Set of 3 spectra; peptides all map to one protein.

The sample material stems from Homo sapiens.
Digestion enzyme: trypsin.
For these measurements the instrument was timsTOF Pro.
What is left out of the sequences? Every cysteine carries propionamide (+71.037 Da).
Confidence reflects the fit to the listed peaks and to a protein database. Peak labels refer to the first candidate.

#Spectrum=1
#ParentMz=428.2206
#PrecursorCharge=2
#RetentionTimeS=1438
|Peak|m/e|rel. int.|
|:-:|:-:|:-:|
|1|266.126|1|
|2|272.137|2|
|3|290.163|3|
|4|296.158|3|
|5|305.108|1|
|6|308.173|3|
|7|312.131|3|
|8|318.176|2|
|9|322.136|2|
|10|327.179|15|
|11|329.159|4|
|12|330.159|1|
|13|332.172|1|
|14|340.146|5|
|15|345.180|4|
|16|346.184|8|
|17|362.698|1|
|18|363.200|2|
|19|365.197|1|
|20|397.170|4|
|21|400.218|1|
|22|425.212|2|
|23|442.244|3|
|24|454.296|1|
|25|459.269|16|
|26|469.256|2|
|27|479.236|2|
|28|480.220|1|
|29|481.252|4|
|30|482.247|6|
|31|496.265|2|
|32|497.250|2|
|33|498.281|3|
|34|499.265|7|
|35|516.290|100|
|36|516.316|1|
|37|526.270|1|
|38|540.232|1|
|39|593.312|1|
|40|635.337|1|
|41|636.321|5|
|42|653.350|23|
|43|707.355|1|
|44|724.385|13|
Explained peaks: 346.184 [y3], 459.269 [y4], 516.290 [y5], 653.350 [y6], 327.179 [y6(2+)], 724.385 [y7], 362.698 [y7(2+)], 340.146 [b3], 397.170 [b4], 272.137 [y2-NH3], 329.159 [y3-NH3], 442.244 [y4-NH3], 499.265 [y5-NH3], 636.321 [y6-NH3], 707.355 [y7-NH3], 322.136 [b3-H2O], 266.126 [internal AHG], 308.173 [internal HGL], 365.197 [internal HGLG]
Peptide: MAHGLGNR (0.99)

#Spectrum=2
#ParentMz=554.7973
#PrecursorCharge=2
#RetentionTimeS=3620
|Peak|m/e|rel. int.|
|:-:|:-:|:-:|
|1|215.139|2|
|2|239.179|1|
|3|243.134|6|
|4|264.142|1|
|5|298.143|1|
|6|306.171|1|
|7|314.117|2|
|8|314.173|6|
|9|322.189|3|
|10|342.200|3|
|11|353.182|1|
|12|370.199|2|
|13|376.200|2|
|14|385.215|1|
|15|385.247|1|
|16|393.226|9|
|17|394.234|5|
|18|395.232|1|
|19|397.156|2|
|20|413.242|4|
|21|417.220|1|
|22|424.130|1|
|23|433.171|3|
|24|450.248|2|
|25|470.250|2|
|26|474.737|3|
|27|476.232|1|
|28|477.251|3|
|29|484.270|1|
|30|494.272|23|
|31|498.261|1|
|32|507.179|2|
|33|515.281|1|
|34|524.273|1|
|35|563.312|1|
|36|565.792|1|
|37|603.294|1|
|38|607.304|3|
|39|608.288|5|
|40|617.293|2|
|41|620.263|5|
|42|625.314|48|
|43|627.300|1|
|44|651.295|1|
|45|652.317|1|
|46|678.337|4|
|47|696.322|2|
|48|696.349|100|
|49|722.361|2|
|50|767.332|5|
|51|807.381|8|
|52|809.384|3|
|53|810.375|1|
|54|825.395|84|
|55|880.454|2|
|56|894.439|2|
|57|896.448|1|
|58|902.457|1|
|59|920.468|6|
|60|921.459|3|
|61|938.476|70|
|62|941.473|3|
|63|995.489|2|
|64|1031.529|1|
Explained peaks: 322.189 [y2], 393.226 [y3], 494.272 [y4], 625.314 [y5], 696.349 [y6], 825.395 [y7], 938.476 [y8], 413.242 [b4], 376.200 [y3-NH3], 477.251 [y4-NH3], 607.304 [y5-H2O], 608.288 [y5-NH3], 678.337 [y6-H2O], 807.381 [y7-H2O], 920.468 [y8-H2O], 921.459 [y8-NH3], 395.232 [b4-H2O], 385.247 [a4], 215.139 [internal LE-CO], 243.134 [internal LE], 314.173 [internal LEA], 342.200 [internal VLE]
Peptide: AVLEAMTAFR (0.99)

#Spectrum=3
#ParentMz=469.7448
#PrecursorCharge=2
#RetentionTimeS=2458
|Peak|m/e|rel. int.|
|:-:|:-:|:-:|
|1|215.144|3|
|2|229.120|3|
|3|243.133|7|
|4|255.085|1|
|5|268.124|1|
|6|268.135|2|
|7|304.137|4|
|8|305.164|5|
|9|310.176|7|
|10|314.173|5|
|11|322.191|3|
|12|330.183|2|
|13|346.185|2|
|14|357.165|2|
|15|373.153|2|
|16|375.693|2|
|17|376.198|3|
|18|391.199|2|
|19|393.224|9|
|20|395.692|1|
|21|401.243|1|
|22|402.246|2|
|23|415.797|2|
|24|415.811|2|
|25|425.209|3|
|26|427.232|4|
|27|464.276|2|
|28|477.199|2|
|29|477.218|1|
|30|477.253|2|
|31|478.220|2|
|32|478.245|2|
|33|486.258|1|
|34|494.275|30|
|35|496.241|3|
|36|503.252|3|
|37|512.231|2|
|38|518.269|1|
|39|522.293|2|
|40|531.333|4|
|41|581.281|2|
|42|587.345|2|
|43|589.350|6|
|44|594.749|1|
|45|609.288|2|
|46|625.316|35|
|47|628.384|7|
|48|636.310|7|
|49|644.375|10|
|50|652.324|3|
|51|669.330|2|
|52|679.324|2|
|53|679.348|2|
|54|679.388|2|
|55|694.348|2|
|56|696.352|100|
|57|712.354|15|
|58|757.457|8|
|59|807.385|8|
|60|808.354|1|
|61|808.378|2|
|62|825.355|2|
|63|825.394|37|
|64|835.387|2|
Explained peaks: 322.191 [y2], 393.224 [y3], 494.275 [y4], 625.316 [y5], 696.352 [y6], 825.394 [y7], 243.133 [b2], 314.173 [b3], 305.164 [y2-NH3], 376.198 [y3-NH3], 477.253 [y4-NH3], 679.324 [y6-NH3], 807.385 [y7-H2O]
Peptide: LEAMTAFR (0.99)

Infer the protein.
Delta-aminolevulinic acid dehydratase (ALAD, P13716).

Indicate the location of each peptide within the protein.
MAHGLGNR (183-190), AVLEAMTAFR (299-308), LEAMTAFR (301-308).

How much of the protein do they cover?
They cover 18 of 330 residues (5%).